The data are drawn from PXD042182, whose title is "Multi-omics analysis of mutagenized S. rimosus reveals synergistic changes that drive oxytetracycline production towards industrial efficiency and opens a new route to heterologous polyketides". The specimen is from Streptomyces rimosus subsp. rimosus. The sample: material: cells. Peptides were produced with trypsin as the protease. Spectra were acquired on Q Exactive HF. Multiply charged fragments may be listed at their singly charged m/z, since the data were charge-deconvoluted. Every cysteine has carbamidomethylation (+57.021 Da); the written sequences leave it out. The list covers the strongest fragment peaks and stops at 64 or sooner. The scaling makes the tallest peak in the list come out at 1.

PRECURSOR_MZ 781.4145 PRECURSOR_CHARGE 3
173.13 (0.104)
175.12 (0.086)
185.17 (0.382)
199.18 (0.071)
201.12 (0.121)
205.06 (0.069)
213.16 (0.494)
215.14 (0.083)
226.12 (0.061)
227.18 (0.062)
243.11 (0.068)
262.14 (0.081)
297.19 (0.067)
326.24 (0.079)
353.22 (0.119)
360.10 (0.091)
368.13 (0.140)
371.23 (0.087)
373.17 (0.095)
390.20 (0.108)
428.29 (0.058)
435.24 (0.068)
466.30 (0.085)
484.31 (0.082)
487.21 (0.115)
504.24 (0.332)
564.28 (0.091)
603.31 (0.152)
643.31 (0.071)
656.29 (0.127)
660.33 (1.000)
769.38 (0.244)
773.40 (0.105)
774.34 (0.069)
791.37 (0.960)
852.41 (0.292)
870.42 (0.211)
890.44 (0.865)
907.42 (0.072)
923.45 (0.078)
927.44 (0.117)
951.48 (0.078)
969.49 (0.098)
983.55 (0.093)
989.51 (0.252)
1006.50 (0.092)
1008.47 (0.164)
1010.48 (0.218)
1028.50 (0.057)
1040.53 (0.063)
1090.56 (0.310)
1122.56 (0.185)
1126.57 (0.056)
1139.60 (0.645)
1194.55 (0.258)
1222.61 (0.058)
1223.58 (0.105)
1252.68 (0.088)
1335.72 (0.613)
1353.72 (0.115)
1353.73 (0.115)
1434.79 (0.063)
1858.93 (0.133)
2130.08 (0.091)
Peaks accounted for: y2 +DK at 262.14, y3 +Q at 390.20, y4 +N at 504.24, y5 +V at 603.31, y6 +G at 660.33, y7 +M at 791.37, y8 +V at 890.44, y9 +V at 989.51, y10 +T at 1090.56, y17 at 1858.93, y20 +ISA at 2130.08, b2 +VL at 213.16, b3 +I at 326.24, b5 +SA at 484.31, b11 at 1139.60, b12 +I at 1252.68, b13 +T at 1353.73, y3-NH3 at 373.17, y4-NH3 at 487.21, y6-NH3 at 643.31, y7-NH3 at 774.34, b5-H2O at 466.30, b11-NH3 at 1122.56, b13-H2O at 1335.72, b14-H2O at 1434.79, a2 at 185.17, IS-CO internal at 173.13, LI-CO internal at 199.18, IS internal at 201.12, IT internal at 215.14, LI internal at 227.18, NQ internal at 243.11, PAK internal at 297.19, DED internal at 360.10, PAKDED internal at 656.29
Call: VLISAPAKDEDITVVMGVNQDK
Probability correct: 0.99
Close rivals: none close
Mods: none
Elemental formula: C101H172N26O35S
Monoisotopic mass: 2341.2199 Da
Intensity explained: 71%